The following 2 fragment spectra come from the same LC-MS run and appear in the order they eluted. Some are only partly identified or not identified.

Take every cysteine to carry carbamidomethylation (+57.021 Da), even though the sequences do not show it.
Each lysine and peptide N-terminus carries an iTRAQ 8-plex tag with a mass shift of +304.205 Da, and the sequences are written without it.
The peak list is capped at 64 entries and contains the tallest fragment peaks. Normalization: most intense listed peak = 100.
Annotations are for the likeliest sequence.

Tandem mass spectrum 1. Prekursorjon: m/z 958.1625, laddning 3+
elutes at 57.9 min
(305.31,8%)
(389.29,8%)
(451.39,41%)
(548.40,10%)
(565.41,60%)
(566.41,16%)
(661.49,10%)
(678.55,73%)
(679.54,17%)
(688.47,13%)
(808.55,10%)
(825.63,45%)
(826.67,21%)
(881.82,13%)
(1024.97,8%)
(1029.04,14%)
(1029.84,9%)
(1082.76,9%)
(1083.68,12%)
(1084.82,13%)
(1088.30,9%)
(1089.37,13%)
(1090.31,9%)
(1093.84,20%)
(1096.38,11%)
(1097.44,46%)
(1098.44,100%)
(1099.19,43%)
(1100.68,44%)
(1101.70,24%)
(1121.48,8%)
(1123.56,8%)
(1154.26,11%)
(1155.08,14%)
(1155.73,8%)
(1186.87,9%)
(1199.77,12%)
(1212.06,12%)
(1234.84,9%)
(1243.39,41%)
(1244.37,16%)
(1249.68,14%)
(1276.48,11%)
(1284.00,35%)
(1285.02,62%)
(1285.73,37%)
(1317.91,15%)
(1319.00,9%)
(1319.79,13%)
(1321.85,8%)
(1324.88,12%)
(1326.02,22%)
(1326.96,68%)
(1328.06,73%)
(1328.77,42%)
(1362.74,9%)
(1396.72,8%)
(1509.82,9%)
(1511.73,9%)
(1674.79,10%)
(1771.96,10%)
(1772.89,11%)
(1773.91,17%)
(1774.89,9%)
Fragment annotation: no ion series assigned
Proposed sequence: no reliable match

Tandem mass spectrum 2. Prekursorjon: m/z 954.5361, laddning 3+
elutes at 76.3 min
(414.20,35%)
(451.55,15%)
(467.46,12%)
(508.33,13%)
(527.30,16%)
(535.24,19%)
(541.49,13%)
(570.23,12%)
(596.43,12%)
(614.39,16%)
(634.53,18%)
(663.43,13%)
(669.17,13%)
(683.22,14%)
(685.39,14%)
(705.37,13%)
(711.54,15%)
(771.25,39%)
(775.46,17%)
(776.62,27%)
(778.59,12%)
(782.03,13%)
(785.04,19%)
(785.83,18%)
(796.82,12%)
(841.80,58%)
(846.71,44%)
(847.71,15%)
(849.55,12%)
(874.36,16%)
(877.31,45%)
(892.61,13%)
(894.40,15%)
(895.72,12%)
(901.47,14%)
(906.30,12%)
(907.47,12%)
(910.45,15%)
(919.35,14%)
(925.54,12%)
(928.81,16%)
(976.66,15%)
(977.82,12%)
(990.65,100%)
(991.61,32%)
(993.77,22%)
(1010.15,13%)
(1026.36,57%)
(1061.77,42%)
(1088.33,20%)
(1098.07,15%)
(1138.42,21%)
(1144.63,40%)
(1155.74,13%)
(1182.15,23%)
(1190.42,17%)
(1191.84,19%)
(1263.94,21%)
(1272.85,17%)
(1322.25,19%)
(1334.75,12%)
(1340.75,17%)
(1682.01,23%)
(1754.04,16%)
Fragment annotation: no ion series assigned
Proposed sequence: unassigned

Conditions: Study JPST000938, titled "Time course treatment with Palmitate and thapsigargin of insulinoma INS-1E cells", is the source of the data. This one is from Rattus rattus. Sample details: material: INS-1E insulinoma cells; strain: INS-1E. The protease used was trypsin. Precursors were fragmented using CID; instrument: LTQ Orbitrap Velos. Fragment tolerance: 0.5 m/z.